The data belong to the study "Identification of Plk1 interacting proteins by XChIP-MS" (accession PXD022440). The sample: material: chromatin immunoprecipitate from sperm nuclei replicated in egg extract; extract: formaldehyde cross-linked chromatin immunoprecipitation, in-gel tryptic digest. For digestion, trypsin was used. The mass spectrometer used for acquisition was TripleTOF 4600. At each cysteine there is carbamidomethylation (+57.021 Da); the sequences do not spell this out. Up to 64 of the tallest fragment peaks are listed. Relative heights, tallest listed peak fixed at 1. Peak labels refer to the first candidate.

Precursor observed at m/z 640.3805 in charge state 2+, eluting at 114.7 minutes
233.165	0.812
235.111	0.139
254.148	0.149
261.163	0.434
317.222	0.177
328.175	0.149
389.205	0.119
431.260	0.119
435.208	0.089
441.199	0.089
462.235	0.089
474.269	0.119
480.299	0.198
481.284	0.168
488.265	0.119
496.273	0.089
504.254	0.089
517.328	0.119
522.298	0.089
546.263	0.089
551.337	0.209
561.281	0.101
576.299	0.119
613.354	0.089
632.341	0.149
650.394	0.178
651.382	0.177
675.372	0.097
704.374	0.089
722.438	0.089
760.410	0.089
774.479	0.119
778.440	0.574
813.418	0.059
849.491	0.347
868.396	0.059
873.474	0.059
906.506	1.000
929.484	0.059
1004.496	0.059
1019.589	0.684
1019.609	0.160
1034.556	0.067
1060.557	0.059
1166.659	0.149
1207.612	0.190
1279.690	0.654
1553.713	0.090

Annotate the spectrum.
y3 +AVK	317.222
y6 +VAY	650.394
y8 +GA	778.440
y9 +A	849.491
y10 +G	906.506
y11 +L	1019.589
y12 +F	1166.659
b2 +LF	261.163
b4 +LG	431.260
b11	1034.556
a2	233.165

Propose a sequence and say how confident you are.
LFLGAGAVAYAVK [0.99]

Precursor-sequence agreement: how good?
Calculation gives m/z 640.3741, hence an error of +10.0 ppm.

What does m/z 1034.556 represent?
The identity of the m/z 1034.556 peak is b11: the first 11 residues (LFLGAGAVAYA), charge 1+.